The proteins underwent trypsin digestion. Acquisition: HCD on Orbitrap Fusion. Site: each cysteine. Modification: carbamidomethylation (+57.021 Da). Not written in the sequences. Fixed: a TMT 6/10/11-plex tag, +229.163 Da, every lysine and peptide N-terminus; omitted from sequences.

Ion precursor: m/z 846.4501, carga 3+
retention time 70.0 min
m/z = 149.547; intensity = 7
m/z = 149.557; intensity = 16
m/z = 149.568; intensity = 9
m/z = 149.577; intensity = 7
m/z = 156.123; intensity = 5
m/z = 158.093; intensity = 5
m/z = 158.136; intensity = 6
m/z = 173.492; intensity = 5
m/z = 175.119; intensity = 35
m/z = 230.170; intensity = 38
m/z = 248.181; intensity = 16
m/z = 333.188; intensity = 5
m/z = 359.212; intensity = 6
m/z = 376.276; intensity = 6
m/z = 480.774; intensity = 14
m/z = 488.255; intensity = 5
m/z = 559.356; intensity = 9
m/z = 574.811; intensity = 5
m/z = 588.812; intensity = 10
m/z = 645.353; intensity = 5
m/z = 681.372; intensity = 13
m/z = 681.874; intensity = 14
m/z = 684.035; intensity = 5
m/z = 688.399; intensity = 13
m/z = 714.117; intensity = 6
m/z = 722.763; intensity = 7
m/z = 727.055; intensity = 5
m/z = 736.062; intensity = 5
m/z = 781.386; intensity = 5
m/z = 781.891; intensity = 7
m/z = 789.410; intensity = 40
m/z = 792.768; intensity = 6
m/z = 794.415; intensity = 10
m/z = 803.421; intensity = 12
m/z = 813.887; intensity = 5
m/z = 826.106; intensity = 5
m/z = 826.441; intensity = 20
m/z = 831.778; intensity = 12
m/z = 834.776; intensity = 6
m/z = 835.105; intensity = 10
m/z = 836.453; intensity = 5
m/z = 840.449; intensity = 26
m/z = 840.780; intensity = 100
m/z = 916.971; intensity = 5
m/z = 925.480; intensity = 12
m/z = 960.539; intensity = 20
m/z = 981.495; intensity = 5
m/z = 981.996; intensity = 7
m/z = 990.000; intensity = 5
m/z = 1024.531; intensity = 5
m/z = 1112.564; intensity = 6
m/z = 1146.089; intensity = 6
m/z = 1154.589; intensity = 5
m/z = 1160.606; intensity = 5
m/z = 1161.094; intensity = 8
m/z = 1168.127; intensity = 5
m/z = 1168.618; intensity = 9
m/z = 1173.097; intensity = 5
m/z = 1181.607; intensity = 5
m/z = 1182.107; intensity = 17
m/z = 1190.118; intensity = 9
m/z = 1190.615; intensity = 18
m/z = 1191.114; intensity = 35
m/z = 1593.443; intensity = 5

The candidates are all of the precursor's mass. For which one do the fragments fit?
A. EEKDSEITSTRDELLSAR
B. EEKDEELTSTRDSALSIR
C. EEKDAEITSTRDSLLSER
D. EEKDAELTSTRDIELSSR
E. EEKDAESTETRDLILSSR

A. The matched b and y ions number 15 for A, 9 for B, 8 for C, 8 for D and 10 for E.

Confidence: 99%
Peak labels:
ion	m/z
y1-NH3	158.093
y1	175.119
intact tag	230.170
y3	333.188
b1	359.212
b4++	480.774
b2	488.255
y5	559.356
b6++	588.812
b7++	645.353
y12++	681.372
y12++ 13C	681.874
y16+++	684.035
y6	688.399
y17+++	727.055
y14++	789.410
y7	803.421
parent-H2O+++	840.449
parent-NH3+++	840.780
b12-NH3++	916.971
b12++	925.480
b4	960.539
b13-NH3++	981.495
b13-NH3++ 13C	981.996
b13++	990.000